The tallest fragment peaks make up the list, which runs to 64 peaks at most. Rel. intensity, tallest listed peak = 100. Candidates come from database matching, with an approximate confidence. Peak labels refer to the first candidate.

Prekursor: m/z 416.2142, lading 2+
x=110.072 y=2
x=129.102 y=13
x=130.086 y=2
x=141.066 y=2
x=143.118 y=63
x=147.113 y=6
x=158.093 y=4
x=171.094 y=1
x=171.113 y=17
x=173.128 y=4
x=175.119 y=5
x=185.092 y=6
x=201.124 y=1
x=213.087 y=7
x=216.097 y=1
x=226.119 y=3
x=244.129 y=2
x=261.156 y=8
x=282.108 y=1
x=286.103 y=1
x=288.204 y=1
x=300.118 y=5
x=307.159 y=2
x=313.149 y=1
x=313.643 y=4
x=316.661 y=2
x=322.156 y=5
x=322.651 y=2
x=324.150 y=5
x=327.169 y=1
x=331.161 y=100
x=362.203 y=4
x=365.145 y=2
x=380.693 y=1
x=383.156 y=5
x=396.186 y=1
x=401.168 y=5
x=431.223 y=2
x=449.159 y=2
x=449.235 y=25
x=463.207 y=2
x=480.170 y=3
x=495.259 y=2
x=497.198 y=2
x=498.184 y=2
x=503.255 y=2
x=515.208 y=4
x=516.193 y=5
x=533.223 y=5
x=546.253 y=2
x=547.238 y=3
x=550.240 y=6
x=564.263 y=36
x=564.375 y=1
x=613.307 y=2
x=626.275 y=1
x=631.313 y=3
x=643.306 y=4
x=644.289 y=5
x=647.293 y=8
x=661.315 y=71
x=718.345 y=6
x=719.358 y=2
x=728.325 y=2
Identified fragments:
y1-18	129.102
y1-17	130.086
a2	143.118
y1	147.113
b2	171.113
int PD-28	185.092
int PD	213.087
int TN	216.097
y2-17	244.129
y2	261.156
int PDS-18	282.108
int PDS	300.118
y6-18(2+)	322.156
y6-17(2+)	322.651
y6(2+)	331.161
y3	362.203
y7(2+)	380.693
int PDST	401.168
y4-18	431.223
y4	449.235
int PDSTN	515.208
y5-18	546.253
y5-17	547.238
y5	564.263
y6-18	643.306
y6-17	644.289
y6	661.315
Best candidate: AVPDSTNK
Est. probability: 99%
Mods: none
Formula: C34H58N10O14
Calculated monoisotopic mass: 830.4134 Da
Intensity explained: 79%
Cleavages seen: 7 of 7
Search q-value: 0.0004
Protein: General substrate transporter (Amuc_0419, B2UNE5)
Protein's organism: Akkermansia muciniphila
Order taken from the database: none

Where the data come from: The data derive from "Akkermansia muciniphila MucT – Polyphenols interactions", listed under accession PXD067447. Sample species: Akkermansia muciniphila ATCC BAA-835. Sample conditions: strain: MucT (ATCC BAA-835); material: cells; medium: basal medium; treatment: vehicle control; time: 21 h. Cleavage enzyme: trypsin. The instrument was Orbitrap Exploris 480, and the fragmentation method was HCD.